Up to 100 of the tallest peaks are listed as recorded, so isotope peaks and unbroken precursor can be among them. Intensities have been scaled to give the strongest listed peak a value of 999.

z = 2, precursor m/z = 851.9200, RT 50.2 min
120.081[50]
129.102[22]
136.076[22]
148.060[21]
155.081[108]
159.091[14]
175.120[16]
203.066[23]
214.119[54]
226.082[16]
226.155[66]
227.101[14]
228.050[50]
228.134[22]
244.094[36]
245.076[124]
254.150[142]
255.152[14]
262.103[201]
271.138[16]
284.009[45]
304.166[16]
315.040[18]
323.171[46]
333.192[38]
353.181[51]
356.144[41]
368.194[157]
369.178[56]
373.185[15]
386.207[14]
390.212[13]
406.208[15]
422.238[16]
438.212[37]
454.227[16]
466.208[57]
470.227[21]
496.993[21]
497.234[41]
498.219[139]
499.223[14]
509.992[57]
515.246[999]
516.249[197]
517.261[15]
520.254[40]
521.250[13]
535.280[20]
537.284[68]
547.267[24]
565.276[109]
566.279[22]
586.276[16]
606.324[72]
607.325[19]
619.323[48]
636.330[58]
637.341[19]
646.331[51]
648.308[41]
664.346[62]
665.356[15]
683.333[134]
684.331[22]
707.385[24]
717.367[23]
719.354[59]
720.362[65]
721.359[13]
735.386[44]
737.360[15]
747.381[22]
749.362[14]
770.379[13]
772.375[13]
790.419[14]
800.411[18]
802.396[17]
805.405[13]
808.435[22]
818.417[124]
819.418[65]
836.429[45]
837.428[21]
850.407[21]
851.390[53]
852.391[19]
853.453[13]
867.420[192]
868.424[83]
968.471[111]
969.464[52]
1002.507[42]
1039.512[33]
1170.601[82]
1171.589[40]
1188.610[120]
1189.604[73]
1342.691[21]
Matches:
1. VGGFGFVATPSPAPGVNE	0.90
Modified residues: none; Chemical formula: C78H115N19O24; Error: -6.3 ppm; Backbone bonds with an ion: 12 of 17; Organism: Homo sapiens; Neutral mass: 1701.825 Da; Stretches of unproven order: V1-G3, F4-F6, P14-G15
Assigned peaks: 515.246 [y(5)] | 262.103 [y(2)] | 516.249 [y(5) isotope] | 867.420 [y(9)] | 368.194 [internal PGVN] | 254.150 [internal PGV] | 498.219 [y(5)-NH3] | 683.333 [y(7)] | 818.417 [b(9)-H2O] | 245.076 [y(2)-NH3] | 1188.610 [b(13)] | 968.471 [y(10)] | 565.276 [b(6)] | 155.081 [internal PG] | 868.424 [y(9) isotope] | 1170.601 [b(13)-H2O] | 1189.604 [b(13) isotope] | 537.284 [a(6)] | 819.418 [b(9)-H2O isotope] | 664.346 [b(7)] | 214.119 [b(3)] | 646.331 [b(7)-H2O] | 353.181 [internal PSPA] | 120.081 [Imm-F] | 323.171 [internal PAPG] | 836.429 [b(9)] | 735.386 [b(8)] | 1002.507 [b(11)-H2O] | 497.234 [y(5)-H2O] | 244.094 [y(2)-H2O] | 1039.512 [y(11)] | 547.267 [b(6)-H2O] | 707.385 [a(8)] | 717.367 [b(8)-H2O] | 129.102 [a(2)] | 808.435 [a(9)] | 566.279 [b(6) isotope] | 684.331 [y(7) isotope] | 1342.691 [b(15)] | 148.060 [y(1)] | 837.428 [b(9) isotope] | 422.238 [internal PAPGV] | 304.166 [internal GFV] | 586.276 [y(6)] | 271.138 [internal GVN] | 255.152 [internal PGV isotope] | 499.223 [y(5)-NH3 isotope] | 770.379 [y(8)]

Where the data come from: Sample: Homo sapiens. The method of fragmentation was HCD.